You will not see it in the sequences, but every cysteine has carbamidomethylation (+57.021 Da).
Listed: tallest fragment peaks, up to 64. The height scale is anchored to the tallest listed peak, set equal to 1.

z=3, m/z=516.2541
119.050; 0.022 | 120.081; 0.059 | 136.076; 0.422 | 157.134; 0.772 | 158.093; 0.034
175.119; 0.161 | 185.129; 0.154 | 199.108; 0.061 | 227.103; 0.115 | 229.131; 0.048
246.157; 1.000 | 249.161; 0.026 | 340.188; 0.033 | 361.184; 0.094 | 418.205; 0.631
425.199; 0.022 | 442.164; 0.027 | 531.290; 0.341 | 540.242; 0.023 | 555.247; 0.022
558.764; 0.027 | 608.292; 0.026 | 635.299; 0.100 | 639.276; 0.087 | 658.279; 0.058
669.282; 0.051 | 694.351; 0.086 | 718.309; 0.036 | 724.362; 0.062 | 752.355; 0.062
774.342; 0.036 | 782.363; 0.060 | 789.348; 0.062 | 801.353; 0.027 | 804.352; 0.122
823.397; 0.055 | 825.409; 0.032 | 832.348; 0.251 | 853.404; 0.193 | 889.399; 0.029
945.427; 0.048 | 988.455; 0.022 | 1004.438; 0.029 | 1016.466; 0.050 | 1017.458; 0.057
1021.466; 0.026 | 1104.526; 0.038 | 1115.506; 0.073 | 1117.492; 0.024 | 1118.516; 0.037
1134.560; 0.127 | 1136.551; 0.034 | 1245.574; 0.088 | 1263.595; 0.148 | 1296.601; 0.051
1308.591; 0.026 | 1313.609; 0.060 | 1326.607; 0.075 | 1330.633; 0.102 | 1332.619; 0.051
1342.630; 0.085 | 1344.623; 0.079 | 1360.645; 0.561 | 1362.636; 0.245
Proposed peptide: unknown
Measured neutral mass: 1545.740 Da

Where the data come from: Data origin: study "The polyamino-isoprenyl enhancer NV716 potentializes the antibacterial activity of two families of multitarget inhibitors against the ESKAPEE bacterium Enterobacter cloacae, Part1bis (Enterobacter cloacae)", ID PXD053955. Sample: Enterobacter cloacae. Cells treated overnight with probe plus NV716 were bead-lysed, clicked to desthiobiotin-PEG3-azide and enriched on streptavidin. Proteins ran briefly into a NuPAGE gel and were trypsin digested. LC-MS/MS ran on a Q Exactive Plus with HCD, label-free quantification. Digested with trypsin. Which instrument? Q Exactive Plus. Fragments with a clear isotope pattern were recalculated as singly charged ions.